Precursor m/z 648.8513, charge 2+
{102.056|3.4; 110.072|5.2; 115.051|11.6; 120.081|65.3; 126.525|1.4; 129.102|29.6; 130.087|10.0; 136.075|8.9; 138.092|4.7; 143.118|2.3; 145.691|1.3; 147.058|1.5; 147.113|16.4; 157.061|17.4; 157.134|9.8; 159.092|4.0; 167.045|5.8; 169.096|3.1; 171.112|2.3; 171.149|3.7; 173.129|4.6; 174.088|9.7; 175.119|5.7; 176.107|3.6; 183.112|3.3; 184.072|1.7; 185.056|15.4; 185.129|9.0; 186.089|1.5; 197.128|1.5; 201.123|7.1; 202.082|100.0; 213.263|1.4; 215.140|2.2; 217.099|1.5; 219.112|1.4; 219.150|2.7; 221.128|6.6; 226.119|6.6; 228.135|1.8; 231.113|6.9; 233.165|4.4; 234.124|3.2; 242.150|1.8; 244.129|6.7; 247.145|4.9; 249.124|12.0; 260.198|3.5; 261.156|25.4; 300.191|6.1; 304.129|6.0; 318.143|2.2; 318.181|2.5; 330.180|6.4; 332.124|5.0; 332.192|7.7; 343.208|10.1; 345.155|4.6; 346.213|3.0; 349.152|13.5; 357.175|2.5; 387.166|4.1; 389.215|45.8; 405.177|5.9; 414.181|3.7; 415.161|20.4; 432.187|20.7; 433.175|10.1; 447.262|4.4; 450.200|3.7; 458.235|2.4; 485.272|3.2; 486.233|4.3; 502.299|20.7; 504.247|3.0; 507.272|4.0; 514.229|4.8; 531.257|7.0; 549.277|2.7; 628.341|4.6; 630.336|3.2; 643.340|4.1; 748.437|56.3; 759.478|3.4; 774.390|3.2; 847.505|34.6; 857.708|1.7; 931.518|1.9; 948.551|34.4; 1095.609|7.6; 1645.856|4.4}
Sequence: SNFTVVFLGANK, probability 99%
Mods: none
Molecular formula: C60H93N15O17
Error: +0.5 ppm
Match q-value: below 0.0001
Species: Bacillus subtilis
Peak assignments:
imm. F: 120.081
y1-H2O: 129.102
y1-NH3: 130.087
LG-CO internal: 143.118
y1: 147.113
LG internal: 171.112
TV-CO internal: 173.129
a2: 174.088
TV-H2O internal: 183.112
b2-H2O: 184.072
b2-NH3: 185.056
AN internal: 186.089
TV internal: 201.123
b2: 202.082
VF-CO internal: 219.150
FT-CO internal: 221.128
FT-H2O internal: 231.113
LGA internal: 242.150
y2-NH3: 244.129
VF internal: 247.145
FT internal: 249.124
y2: 261.156
TVV internal: 300.191
FLG internal: 318.181
b3-NH3: 332.124
y3: 332.192
VVF internal: 346.213
b3: 349.152
y4: 389.215
b4-H2O: 432.187
b4-NH3: 433.175
FTVV internal: 447.262
b4: 450.200
y5-NH3: 485.272
y5: 502.299
b5-H2O: 531.257
y7: 748.437
y8: 847.505
y9-NH3: 931.518
y9: 948.551

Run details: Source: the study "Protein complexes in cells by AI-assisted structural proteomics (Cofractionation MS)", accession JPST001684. The sample material stems from Bacillus subtilis subsp. subtilis str. 168. Sample conditions: strain: 168. The proteins had been digested by trypsin. Data acquired on Q Exactive.